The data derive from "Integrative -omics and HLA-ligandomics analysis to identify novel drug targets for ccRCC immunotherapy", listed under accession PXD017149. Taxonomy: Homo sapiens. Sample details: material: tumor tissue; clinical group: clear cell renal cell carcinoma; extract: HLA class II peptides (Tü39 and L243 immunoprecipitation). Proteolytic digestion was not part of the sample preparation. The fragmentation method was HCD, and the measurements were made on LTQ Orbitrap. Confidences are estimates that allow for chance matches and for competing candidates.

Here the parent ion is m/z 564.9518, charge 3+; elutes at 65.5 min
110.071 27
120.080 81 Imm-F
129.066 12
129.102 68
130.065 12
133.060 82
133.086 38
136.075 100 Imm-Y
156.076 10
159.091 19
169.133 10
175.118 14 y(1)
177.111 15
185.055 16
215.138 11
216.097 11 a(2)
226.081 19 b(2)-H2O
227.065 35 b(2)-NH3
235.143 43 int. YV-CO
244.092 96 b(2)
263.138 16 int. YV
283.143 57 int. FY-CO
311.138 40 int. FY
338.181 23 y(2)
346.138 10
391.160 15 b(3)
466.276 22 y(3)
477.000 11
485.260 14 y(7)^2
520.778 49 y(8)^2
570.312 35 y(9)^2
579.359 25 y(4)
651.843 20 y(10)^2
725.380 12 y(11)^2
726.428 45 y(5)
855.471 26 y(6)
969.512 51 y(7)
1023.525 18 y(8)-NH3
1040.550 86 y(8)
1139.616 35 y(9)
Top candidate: DQFYVANEFLKYR (0.99)
Mods: none
Molecular formula: C80H113N19O22
Precursor error: +1.7 ppm
Taxon: Homo sapiens
Observed mass: 1691.834 Da